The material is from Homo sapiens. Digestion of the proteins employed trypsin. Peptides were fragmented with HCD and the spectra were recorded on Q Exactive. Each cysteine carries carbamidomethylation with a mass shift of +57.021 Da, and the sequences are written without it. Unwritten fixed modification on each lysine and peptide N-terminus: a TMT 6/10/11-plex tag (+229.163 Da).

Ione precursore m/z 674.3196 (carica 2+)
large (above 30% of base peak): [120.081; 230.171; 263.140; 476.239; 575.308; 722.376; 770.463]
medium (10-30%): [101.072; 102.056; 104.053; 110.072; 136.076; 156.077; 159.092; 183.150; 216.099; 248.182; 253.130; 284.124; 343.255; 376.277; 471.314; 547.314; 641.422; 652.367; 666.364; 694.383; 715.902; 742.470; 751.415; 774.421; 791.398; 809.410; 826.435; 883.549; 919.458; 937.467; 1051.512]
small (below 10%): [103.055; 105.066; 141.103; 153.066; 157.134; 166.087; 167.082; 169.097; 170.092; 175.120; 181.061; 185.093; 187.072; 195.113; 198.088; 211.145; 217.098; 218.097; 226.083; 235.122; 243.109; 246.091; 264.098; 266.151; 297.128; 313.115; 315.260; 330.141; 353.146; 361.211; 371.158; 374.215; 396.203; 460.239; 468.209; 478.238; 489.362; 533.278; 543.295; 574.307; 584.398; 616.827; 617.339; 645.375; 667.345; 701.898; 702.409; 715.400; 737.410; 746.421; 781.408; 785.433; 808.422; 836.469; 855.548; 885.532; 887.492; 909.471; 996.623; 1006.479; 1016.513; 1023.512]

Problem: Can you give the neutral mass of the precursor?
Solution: M = (m/z − 1.00728) × 2 = 1346.625 Da.

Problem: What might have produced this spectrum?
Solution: MDVFSQNMF
Certainty: confident, 99%

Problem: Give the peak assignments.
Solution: immonium Q at 101.072, immonium M at 104.053, immonium F at 120.081, y1 at 166.087, whole tag at 230.171, y2 at 297.128, internal-SQN at 330.141, b1 at 361.211, b2 at 476.239, a3 at 547.314, b3 at 575.308, a4 at 694.383, b4 at 722.376, b5-H2O at 791.398, b5 at 809.410, a6 at 909.471, b6-H2O at 919.458, b6 at 937.467, a7 at 1023.512, b7 at 1051.512

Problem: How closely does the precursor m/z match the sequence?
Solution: m/z calculated: 674.3174. Resulting error: +3.3 ppm.

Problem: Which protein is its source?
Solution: Complement C1r subcomponent (C1R, P00736), residues 630 to 638.

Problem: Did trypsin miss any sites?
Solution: No missed sites.

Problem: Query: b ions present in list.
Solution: b1, b2, b3, b4, b5, b6 and b7.